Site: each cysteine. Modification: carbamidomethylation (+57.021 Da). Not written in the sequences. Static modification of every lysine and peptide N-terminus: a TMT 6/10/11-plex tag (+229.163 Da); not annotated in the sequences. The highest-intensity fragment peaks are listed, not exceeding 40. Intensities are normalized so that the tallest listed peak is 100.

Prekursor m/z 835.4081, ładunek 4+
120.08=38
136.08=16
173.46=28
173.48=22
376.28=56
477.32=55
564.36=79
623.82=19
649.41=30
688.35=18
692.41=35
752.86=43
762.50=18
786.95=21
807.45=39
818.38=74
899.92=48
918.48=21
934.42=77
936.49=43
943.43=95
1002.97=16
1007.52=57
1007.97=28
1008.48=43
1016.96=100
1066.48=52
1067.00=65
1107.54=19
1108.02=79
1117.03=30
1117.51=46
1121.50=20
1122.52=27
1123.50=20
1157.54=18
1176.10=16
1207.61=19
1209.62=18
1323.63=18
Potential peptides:
1) NDDEDAKEEMYSFVTVAEDQSTK 0.99
Molecular formula: C134[13C]12H227N30[15N]3O53S; Error: -2.5 ppm; Intensity explained: 68%; Backbone bonds with an ion: 15 of 22; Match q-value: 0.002; Neutral mass: 3337.603 Da; Order not shown by the fragments: N1-K7, V14-T15
Annotation:
120.08=38 "imm. F"
136.08=16 "imm. Y"
173.46=28 "?"
173.48=22 "?"
376.28=56 "y1"
477.32=55 "y2"
564.36=79 "y3"
623.82=19 "b7²⁺"
649.41=30 "?"
688.35=18 "b8²⁺"
692.41=35 "y4"
752.86=43 "b9²⁺"
762.50=18 "?"
786.95=21 "?"
807.45=39 "y5"
818.38=74 "b10²⁺"
899.92=48 "b11²⁺"
918.48=21 "y6-H2O"
934.42=77 "b12-H2O²⁺"
936.49=43 "y6"
943.43=95 "b12²⁺"
1002.97=16 "?"
1007.52=57 "y7"
1007.97=28 "b13-H2O²⁺"
1008.48=43 "?"
1016.96=100 "b13²⁺"
1066.48=52 "?"
1067.00=65 "?"
1107.54=19 "?"
1108.02=79 "b15-H2O²⁺"
1117.03=30 "b15²⁺"
1117.51=46 "?"
1121.50=20 "?"
1122.52=27 "?"
1123.50=20 "?"
1157.54=18 "b16-H2O²⁺"
1176.10=16 "?"
1207.61=19 "?"
1209.62=18 "?"
1323.63=18 "?"

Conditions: Organism of origin: Chlamydomonas reinhardtii. Sample details: material: extracellular vesicles from culture medium. The enzyme used for digestion was trypsin. Precursors were fragmented using HCD; instrument: Orbitrap Fusion.